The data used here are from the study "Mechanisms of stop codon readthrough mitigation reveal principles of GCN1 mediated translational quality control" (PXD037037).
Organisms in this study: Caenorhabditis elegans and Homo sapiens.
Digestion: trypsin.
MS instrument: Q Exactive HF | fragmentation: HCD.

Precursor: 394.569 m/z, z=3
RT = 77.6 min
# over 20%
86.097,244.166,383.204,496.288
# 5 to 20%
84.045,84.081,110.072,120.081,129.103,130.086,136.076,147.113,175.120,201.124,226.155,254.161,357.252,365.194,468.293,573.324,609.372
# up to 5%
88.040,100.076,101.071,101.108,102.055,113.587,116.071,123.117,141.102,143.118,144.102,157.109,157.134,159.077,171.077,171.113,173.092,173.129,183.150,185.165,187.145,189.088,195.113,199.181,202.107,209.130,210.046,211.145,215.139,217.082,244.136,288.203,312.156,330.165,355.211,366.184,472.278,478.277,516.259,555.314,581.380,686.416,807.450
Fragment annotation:
- y1 +K, 147.11
- y2 +P, 244.17
- y3 +I, 357.25
- y4 +D, 472.28
- y5 +T, 573.32
- b2 +RP, 254.16
- b3 +E, 383.20
- b4 +L, 496.29
- b5 +I, 609.37
- y1-H2O, 129.10
- y1-NH3, 130.09
- y2-H2O, 226.16
- y5-H2O, 555.31
- b3-H2O, 365.19
- b4-H2O, 478.28
- a3, 355.21
- a4, 468.29
- a5, 581.38
- IP-CO internal, 183.15
- IT-CO internal, 187.15
- TD-CO internal, 189.09
- IP internal, 211.15
- IT internal, 215.14
- TD internal, 217.08
- ITD-H2O internal, 312.16
- ITD internal, 330.17
- imm E-H2O, 84.05
- imm K-NH3, 84.08
- imm L/I, 86.10
- imm D, 88.04
- imm K, 101.11
- imm E, 102.06
Proposed sequence: RPELITDIPK
Confidence: secure, 99%
Modifications: none | Calculated mass: 1180.6816 Da | Explained intensity: 83% | Cleavages seen: 8 of 9 | Species: Caenorhabditis elegans | Precursor neutral mass: 1180.685 Da